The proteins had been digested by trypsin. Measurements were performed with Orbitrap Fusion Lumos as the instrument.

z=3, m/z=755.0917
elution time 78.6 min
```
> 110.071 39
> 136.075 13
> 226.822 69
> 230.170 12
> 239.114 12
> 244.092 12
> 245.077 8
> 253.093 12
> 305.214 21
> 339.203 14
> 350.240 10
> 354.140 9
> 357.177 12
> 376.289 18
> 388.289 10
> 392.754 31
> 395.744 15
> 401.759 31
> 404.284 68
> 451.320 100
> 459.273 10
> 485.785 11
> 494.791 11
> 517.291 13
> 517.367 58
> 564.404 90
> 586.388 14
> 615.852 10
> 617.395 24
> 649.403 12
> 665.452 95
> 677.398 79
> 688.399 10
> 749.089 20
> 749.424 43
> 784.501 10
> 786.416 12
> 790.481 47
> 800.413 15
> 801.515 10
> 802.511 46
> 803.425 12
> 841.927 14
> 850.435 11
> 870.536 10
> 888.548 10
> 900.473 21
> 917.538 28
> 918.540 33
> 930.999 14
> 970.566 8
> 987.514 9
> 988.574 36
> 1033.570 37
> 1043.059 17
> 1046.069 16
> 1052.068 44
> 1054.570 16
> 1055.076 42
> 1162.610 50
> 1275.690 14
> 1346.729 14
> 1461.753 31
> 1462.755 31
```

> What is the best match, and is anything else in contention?
- (tmtpro)-VLC(cam)LQDEIADHTLK(tmtpro), probability 0.99

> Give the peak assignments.
110.071 Imm-H; 239.114 internal HT; 244.092 internal QD; 245.077 internal DE; 253.093 internal DH; 305.214 whole tag; 354.140 internal DHT; 357.177 internal LQD; 376.289 a1; 392.754 y4-H2O++; 401.759 y4++; 404.284 b1; 451.320 y1; 459.273 y5++; 485.785 y6-H2O++; 494.791 y6++; 517.367 b2; 564.404 y2; 615.852 y8++; 649.403 a3; 665.452 y3; 677.398 b3; 749.089 precursor-H2O+++; 749.424 precursor-NH3+++; 784.501 y4-H2O; 790.481 b4; 802.511 y4; 841.927 b12-NH3++; 850.435 b12++; 917.538 y5; 918.540 b5; 970.566 y6-H2O; 988.574 y6; 1033.570 b6; 1162.610 b7; 1275.690 b8; 1346.729 b9; 1461.753 b10; 1462.755 b10 isotope

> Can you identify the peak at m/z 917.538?
At m/z 917.538 the ion is y5, which denotes the last 5 residues (DHTLK), charge 1+.